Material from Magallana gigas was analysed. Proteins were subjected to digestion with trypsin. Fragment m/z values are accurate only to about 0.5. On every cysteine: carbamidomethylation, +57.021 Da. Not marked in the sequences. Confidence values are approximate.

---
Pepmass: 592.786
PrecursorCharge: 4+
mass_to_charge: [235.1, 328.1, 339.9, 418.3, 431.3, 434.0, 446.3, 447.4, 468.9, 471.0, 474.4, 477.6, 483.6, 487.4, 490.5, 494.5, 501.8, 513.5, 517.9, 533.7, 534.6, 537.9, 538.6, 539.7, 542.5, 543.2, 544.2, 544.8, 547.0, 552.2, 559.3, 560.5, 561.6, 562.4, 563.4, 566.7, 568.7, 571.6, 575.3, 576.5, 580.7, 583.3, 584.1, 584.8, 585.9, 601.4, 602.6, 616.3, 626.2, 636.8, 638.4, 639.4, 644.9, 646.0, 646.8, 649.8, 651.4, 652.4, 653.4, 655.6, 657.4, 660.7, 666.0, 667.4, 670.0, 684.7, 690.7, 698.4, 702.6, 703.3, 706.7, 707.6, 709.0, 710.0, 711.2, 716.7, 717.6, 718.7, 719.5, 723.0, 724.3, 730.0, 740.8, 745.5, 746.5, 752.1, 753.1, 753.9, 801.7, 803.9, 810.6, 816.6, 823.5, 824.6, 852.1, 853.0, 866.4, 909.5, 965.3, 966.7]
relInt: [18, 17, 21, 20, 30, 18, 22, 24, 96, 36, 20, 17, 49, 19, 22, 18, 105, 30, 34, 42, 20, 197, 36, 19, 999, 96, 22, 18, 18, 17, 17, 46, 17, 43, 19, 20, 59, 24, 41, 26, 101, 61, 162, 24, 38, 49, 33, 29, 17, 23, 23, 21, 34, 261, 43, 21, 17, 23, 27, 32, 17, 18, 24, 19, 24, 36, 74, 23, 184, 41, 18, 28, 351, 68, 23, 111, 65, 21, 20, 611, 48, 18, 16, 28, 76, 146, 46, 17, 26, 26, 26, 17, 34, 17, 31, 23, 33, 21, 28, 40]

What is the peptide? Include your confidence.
{"MAPHTQAEVLSSHWDRPYSR": "high"}

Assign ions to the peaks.
723.0: y18^3 | 646.0: y10^2 | 702.6: y11^2 | 752.1: y12^2 | 501.8: y12^3 | 468.9: y11^3 | 866.4: b8

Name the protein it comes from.
glycine dehydrogenase (aminomethyl-transferring) (CGI_10021361, K1RG52), residues 1161 to 1180; the same sequence is also encoded elsewhere (other genes: 1).